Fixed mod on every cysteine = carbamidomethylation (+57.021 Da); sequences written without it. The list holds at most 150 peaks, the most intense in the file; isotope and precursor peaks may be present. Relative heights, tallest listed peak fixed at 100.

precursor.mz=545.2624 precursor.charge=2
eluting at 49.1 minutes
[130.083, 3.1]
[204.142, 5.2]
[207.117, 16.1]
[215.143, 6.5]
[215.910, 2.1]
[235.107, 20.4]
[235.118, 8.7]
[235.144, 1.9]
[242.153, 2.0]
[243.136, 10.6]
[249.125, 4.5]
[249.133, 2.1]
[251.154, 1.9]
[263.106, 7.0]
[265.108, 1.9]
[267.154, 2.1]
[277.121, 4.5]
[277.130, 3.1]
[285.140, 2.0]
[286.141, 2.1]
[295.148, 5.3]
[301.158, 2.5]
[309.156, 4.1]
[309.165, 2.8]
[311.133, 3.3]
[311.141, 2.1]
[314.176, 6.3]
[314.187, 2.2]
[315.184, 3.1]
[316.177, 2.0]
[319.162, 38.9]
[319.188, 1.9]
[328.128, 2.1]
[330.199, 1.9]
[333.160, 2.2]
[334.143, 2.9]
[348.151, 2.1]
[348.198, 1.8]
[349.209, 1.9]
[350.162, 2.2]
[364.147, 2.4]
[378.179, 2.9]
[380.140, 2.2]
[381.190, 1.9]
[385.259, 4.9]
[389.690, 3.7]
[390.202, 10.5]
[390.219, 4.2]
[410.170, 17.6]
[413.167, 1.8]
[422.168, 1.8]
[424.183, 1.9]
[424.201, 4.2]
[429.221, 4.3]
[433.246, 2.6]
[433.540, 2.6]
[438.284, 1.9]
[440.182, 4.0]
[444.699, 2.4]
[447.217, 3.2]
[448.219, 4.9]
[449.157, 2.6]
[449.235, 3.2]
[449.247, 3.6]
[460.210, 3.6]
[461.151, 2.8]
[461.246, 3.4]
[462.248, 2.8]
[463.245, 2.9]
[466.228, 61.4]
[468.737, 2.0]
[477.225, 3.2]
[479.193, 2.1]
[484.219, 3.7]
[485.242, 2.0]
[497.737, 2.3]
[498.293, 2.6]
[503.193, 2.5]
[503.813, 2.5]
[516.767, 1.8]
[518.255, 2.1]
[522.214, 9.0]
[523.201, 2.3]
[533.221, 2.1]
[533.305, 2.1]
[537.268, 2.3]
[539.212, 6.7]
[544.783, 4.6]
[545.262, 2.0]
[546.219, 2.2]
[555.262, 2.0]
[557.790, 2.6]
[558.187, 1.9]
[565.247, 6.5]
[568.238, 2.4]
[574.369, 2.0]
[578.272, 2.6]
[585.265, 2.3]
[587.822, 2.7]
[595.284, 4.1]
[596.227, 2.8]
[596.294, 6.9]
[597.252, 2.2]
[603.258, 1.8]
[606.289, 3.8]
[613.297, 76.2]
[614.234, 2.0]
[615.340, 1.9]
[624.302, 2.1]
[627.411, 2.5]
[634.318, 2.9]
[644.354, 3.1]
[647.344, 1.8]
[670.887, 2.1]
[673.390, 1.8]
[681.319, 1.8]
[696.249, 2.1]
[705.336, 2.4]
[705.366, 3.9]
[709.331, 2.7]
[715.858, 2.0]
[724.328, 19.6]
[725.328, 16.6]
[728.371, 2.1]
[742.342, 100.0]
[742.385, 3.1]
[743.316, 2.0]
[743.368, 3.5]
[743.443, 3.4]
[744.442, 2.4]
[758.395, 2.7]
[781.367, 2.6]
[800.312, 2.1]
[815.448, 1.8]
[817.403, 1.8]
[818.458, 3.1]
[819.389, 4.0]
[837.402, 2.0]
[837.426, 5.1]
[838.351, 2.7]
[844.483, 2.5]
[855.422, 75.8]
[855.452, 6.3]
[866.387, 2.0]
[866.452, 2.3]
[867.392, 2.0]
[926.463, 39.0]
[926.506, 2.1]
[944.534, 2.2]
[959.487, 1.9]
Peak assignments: 319.162: y3 +DGK, 466.228: y4 +F, 613.297: y5 +F, 742.342: y6 +E, 855.422: y7 +I, 926.463: y8 +A, 235.107: b2 +YA, 624.302: b5 +IEF, 448.219: y4-H2O, 595.284: y5-H2O, 724.328: y6-H2O, 606.289: b5-H2O, 545.262: precursor²⁺, 243.136: int(IE), 390.202: int(IEF), 410.170: int(FFD), 424.183: int(EFF), 537.268: int(IEFF), 539.212: int(EFFD), 725.328: y6-H2O+i
Call: YAIEFFDGK
Conf.: 99%
Next best: none
Monoisotopic mass: 1088.5179 Da
Precursor error: -7.0 ppm
Intensity explained: 57%
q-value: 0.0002
Neutral mass: 1088.510 Da
Residues whose order the peaks leave open: D7-K9

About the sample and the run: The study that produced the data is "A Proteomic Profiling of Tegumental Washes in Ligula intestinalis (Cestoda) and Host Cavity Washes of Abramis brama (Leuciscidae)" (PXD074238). The study characterises the host–parasite interface between Ligula intestinalis plerocercoids and their fish host, the common bream. Proteomes of tegumental washes from the parasite surface and of body cavity washes from infected and uninfected bream were compared, with each sample run in duplicate. Recorded for this sample: extract: PBS wash with protease inhibitors. The peptides come from proteins digested with trypsin. Instrument of acquisition: timsTOF Pro.